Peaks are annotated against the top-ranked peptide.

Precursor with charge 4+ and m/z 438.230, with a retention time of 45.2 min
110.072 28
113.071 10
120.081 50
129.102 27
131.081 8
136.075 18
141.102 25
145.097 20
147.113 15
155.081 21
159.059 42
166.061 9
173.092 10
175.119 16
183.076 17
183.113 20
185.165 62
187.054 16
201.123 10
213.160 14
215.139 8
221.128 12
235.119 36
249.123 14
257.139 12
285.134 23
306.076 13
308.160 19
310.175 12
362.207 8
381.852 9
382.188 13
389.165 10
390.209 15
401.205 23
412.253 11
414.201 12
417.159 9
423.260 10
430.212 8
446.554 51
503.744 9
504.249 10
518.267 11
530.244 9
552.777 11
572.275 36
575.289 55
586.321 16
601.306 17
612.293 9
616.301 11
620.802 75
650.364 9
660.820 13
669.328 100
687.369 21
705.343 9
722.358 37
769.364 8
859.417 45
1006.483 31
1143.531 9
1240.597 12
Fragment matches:
110.072 Imm-H
120.081 Imm-F
175.119 y1
183.113 internal LS-H2O
201.123 internal LS
235.119 internal PH
257.139 internal HF-CO
285.134 internal HF
381.852 y9^3+
382.188 internal PHF
390.209 y3
414.201 y10^3+
430.212 y7^2+
446.554 y11^3+
503.744 y8^2+
504.249 y8^2+ iso1
518.267 y4
572.275 y9^2+
575.289 y5
612.293 y10-NH3^2+
616.301 internal PPHFH
620.802 y10^2+
660.820 y11-NH3^2+
669.328 y11^2+
722.358 y6
859.417 y7
1006.483 y8
1240.597 y10
Matches: {"[Acetyl]-VLSAPPHFHFGQTNR": 0.90}
Mods: acetylation on the N-terminus
Chemical formula: C80H116N24O21
Calculated monoisotopic mass: 1748.8747 Da
Neutral mass: 1748.891 Da
Residues the ladder does not order: V1-A4, T13-N14

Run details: The material is from Homo sapiens. Proteins were digested with trypsin. The experiment used HCD for fragmentation.